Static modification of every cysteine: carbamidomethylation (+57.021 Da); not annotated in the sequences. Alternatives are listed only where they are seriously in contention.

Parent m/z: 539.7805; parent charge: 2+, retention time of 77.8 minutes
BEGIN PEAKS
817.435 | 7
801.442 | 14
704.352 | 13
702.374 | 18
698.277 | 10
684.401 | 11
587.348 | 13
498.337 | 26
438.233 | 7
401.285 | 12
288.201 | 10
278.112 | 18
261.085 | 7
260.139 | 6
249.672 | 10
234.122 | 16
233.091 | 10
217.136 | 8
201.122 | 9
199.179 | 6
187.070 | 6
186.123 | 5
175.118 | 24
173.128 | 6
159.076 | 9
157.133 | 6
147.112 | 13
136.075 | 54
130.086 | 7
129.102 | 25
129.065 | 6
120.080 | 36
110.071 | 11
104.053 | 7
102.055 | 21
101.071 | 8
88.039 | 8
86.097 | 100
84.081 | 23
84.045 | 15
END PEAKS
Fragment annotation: 86.097 [Imm-L/I], 88.039 [Imm-D], 136.075 [Imm-Y], 159.076 [internal DA-CO], 175.118 [y1], 187.070 [internal DA], 261.085 [b2-NH3], 278.112 [b2], 288.201 [y2], 401.285 [y3], 587.348 [y5], 702.374 [y6], 801.442 [y7]
Peptide: YNVDADLLR
Chance of being right: 99%
Elemental formula: C47H75N13O16
Precursor error: +0.9 ppm
Intensity explained: 47%
Protein: 54 kDa nucleoporin (NUP54, A0A671VBZ0)
Neutral mass: 1077.546 Da
Order taken from the database: Y1-N2, A5-D6

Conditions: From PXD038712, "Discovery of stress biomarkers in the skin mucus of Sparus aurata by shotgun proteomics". The sample comes from Sparus aurata. Experimental condition: material: skin mucus; treatment: repeated net-handling. Enzymatic digestion was performed using trypsin. Data acquired on Q Exactive.